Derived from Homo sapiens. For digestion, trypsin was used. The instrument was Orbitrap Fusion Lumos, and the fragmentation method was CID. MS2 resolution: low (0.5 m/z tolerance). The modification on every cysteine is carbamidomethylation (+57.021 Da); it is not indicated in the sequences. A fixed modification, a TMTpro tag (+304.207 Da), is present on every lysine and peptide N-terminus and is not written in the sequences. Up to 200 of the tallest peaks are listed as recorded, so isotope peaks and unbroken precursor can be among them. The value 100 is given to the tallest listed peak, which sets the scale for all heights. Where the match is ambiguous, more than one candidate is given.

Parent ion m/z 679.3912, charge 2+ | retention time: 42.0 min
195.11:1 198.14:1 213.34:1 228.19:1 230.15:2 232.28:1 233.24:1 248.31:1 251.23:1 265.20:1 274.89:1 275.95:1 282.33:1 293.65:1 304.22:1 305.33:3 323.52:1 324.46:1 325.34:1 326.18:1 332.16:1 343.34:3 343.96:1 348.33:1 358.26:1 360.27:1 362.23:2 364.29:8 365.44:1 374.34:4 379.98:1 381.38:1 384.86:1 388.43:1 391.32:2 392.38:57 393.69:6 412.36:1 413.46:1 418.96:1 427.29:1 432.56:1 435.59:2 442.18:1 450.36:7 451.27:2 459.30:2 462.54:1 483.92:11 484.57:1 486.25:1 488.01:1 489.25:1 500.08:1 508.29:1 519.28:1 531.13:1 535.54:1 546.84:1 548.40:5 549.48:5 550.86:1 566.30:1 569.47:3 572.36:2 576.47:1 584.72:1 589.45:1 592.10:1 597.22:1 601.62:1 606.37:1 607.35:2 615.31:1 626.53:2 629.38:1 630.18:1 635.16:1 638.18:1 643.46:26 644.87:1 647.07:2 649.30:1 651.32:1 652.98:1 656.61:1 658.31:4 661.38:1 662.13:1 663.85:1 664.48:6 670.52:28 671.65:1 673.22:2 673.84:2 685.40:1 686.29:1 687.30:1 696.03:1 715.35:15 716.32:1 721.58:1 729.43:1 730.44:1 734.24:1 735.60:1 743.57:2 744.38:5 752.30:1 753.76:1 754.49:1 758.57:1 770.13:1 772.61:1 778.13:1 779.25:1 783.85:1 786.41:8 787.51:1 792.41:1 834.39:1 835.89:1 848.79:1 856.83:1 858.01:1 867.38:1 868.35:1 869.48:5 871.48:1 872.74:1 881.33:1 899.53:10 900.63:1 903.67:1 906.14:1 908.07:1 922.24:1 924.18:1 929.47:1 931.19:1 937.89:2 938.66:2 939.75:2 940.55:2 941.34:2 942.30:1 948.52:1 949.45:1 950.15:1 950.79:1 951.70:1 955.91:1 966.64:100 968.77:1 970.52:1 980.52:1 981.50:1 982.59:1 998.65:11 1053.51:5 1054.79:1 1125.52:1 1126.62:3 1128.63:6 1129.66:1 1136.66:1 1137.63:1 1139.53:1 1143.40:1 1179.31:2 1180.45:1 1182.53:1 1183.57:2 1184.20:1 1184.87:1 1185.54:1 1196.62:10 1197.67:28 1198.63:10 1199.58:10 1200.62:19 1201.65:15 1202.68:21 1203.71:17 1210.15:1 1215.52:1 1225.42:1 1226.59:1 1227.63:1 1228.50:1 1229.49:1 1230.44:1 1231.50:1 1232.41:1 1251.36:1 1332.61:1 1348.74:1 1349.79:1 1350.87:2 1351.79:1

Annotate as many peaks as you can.
y5 (572.36) | y6 +A (643.46) | y8 +PE (869.48) | y9 +P (966.64) | y9^2+ (483.92) | b1 +S (392.38) | b4 +PPE (715.35) | b5 +A (786.41) | b6 +L (899.53) | b7 +V (998.65) | b8 +Q (1126.62) | y3-NH3 (343.34) | a1 (364.29) | prec-H2O^2+ (670.52) | b4 isotope (716.32) | b5 isotope (787.51) | b6 isotope (900.63)

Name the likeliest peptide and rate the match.
SPPEALVQGR
How sure: 99%
Other candidates: none